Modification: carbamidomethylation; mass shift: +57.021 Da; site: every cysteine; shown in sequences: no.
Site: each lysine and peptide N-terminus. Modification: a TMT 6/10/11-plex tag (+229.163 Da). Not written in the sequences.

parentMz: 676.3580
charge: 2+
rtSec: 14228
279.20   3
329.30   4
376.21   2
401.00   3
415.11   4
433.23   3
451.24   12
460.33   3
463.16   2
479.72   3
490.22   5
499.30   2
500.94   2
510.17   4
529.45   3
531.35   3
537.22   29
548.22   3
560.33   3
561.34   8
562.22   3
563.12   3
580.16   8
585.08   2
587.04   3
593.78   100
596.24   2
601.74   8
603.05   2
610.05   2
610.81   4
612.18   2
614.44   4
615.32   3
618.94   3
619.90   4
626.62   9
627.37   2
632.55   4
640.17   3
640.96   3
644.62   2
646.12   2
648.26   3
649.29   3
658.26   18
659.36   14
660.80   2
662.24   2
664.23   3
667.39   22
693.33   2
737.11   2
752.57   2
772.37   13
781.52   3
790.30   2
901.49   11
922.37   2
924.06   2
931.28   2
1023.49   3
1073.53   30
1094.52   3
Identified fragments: y2+ at 279.20 | y4+ at 451.24 | y5+ at 580.16 | y6+ at 693.33 | y10+ at 1023.49 | b1+ at 329.30 | b2+ at 460.33 | b3+ at 531.35 | b6+ at 772.37 | b7+ at 901.49 | b9+ at 1073.53 | y3-H2O+ at 376.21 | y4-H2O+ at 433.23 | a4+ at 560.33 | precursor-H2O++ at 667.39
Top candidate: VMAGALEGDIF
Confidence in the match: 0.70
Not ruled out: VMAGALEGDLF [0.25]

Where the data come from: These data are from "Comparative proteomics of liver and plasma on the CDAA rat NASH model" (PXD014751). Sample species: Rattus norvegicus. Experimental condition: strain: Han Wistar (RjHan:WI); time: 12 weeks on diet; diet: CDAA and CSAA animals mixed in one TMT plex. Digestion: trypsin. Measured on Orbitrap Fusion Lumos (CID). Expect fragment mass errors of up to 0.5 m/z.